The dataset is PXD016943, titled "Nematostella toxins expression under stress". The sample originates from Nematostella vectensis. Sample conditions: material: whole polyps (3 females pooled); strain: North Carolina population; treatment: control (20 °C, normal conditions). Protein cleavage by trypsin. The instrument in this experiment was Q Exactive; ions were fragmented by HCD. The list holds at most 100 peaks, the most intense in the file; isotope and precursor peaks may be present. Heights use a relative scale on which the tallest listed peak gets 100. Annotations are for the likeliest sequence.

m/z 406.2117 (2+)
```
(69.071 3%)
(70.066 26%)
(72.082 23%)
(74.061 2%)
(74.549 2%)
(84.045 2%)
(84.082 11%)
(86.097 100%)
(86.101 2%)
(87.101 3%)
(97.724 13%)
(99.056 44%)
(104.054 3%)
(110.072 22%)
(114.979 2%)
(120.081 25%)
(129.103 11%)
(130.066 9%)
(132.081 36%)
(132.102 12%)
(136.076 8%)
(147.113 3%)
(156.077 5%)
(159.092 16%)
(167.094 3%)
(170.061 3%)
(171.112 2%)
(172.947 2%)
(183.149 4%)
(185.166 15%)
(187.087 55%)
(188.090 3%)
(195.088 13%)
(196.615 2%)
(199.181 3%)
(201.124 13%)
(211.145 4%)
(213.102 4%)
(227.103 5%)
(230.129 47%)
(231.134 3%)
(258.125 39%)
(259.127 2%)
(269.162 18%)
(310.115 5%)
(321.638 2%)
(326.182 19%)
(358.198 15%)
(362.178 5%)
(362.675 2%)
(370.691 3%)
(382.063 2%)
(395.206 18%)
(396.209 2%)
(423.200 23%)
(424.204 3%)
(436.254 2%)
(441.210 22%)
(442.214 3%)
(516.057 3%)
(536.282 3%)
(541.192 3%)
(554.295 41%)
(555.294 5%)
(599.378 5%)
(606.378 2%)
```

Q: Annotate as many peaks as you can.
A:
L/I immonium	86.097
a2	230.129
y5	554.295
b2	258.125
y4-H2O	423.200
y4	441.210
H immonium	110.072
y3	326.182
y2	269.162
W immonium	159.092
internal-GH	195.088
y1	132.102
internal-DGH	310.115
y5 isotope	555.294
internal-GH-CO	167.094
y4 isotope	442.214
a2 isotope	231.134
y4-H2O isotope	424.204
y6++	370.691
L/I immonium isotope	87.101
y5-H2O	536.282
b2 isotope	259.127

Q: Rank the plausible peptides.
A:
1. AWLDGHI | secure

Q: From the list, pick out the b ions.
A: b2.

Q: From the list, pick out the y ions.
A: y1, y2, y3, y4, y5 and y6.

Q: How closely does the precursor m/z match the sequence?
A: Error +7.9 ppm vs. calculated m/z 406.2085.

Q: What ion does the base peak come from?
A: Ion L/I immonium is the peak at m/z 86.097: the immonium ion of leucine or isoleucine.